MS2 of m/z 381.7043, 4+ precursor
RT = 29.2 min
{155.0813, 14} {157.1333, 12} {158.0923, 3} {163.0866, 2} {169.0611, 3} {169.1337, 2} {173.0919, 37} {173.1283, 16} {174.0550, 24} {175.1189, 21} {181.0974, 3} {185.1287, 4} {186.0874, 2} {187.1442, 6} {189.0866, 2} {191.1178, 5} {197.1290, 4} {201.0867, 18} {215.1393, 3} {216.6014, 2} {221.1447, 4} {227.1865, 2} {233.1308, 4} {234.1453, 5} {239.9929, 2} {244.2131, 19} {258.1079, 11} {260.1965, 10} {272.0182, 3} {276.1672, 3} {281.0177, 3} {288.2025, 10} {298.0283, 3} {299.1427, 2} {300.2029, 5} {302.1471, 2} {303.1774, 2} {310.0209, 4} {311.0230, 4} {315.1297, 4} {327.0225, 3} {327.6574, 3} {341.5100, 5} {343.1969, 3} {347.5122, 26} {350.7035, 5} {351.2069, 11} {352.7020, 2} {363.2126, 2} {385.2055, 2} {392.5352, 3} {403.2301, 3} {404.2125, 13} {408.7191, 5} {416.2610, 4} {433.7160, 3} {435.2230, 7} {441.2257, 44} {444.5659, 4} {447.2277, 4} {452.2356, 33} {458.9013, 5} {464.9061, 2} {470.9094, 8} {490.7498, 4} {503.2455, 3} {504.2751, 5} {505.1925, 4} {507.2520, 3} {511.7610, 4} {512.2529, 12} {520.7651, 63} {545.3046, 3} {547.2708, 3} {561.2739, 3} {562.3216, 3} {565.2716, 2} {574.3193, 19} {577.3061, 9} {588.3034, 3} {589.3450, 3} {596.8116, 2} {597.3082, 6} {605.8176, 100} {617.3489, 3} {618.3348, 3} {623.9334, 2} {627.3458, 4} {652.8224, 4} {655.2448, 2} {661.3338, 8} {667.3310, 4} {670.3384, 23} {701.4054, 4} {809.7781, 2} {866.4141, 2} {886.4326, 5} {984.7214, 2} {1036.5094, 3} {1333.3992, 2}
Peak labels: 175.12 = y1; 303.18 = y2; 416.26 = y3; 545.30 = y4; 701.41 = y5; 351.21 = y5^2; 408.72 = y6^2; 452.24 = y7^2; 520.77 = y8^2; 347.51 = y8^3; 577.31 = y9^2; 385.21 = y9^3; 605.82 = y10^2; 404.21 = y10^3; 670.34 = y11^2; 447.23 = y11^3; 470.91 = y12^3; 185.13 = b2; 158.09 = y1-NH3; 886.43 = y7-NH3; 511.76 = y8-H2O^2; 512.25 = y8-NH3^2; 596.81 = y10-H2O^2; 597.31 = y10-NH3^2; 661.33 = y11-H2O^2; 157.13 = a2; 173.09 = AE-CO internal; 201.09 = AE internal; 258.11 = AEG internal
Match: IAEGIHSDREIQR
Confidence: 99%
Lower-ranked matches: none close
PTMs: none | Molecular formula: C63H106N22O22 | Error: +1.9 ppm | Bond coverage: 12 of 12 | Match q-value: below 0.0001

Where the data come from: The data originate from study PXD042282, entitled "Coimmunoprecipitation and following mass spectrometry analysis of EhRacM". This one is from Entamoeba histolytica HM-1:IMSS. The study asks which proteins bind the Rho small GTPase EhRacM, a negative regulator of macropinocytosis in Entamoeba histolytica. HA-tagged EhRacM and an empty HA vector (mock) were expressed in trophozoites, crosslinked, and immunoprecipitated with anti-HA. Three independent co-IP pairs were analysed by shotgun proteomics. The sample: strain: HM-1:IMSS; material: trophozoites; genotype: HA-EhRacM overexpression; treatment: DSP crosslinking; medium: BIS medium; extract: anti-HA co-immunoprecipitation eluate. Protease for the digest: trypsin. Spectra were acquired on Orbitrap Fusion Lumos.